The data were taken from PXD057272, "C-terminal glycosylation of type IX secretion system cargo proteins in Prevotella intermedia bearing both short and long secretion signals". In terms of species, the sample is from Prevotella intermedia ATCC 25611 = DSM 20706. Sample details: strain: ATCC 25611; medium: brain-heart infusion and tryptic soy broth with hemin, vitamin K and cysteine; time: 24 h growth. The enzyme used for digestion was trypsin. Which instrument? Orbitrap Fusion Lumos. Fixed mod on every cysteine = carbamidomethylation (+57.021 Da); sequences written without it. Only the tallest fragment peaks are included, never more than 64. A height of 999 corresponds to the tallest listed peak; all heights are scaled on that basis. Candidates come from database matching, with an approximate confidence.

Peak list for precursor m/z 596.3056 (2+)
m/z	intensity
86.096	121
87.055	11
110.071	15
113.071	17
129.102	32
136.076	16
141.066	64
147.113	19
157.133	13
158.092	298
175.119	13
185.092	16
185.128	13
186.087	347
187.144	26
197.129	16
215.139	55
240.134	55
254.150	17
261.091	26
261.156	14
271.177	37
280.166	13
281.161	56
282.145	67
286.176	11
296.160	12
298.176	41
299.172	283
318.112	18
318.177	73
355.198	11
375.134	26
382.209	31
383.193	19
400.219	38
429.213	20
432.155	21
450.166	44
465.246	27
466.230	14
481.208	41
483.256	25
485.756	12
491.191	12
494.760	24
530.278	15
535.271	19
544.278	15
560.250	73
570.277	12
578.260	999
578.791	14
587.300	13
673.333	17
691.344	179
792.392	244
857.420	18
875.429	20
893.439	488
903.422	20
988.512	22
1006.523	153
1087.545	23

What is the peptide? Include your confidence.
#1 NALTTLPM(diox)GGGK (90%)

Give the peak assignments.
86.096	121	L/I immonium
87.055	11	a1
110.071	15	unassigned
113.071	17	unassigned
129.102	32	y1-H2O
136.076	16	unassigned
141.066	64	unassigned
147.113	19	y1
157.133	13	int AL-CO
158.092	298	a2
175.119	13	unassigned
185.092	16	unassigned
185.128	13	int AL
186.087	347	b2
187.144	26	int LT-CO
197.129	16	int LT-H2O
215.139	55	int LT
240.134	55	unassigned
254.150	17	unassigned
261.091	26	int PM(diox)
261.156	14	y3
271.177	37	a3
280.166	13	unassigned
281.161	56	b3-H2O
282.145	67	b3-NH3
286.176	11	int ALT
296.160	12	unassigned
298.176	41	unassigned
299.172	283	b3
318.112	18	int PM(diox)G
318.177	73	y4
355.198	11	unassigned
375.134	26	int PM(diox)GG
382.209	31	b4-H2O
383.193	19	b4-NH3
400.219	38	b4
429.213	20	unassigned
432.155	21	int PM(diox)GGG
450.166	44	unassigned
465.246	27	unassigned
466.230	14	unassigned
481.208	41	y5
483.256	25	b5-H2O
485.756	12	unassigned
491.191	12	unassigned
494.760	24	y10-H2O++
530.278	15	y11-H2O++
535.271	19	unassigned
544.278	15	unassigned
560.250	73	unassigned
570.277	12	unassigned
578.260	999	y6
578.791	14	unassigned
587.300	13	p-H2O++
673.333	17	unassigned
691.344	179	y7
792.392	244	y8
857.420	18	unassigned
875.429	20	y9-H2O
893.439	488	y9
903.422	20	unassigned
988.512	22	y10-H2O
1006.523	153	y10
1087.545	23	unassigned

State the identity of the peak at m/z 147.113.
The ion y1 accounts for m/z 147.113: the last residue (K), charge 1+.

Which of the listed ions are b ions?
b2, b3 and b4.

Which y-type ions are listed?
y1, y3, y4, y5, y6, y7, y8, y9 and y10.

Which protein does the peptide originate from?
Glutamate dehydrogenase (CUB97_03070, A0A2M8M818), residues 113 to 124 (not unique: other genes encoding it, 4).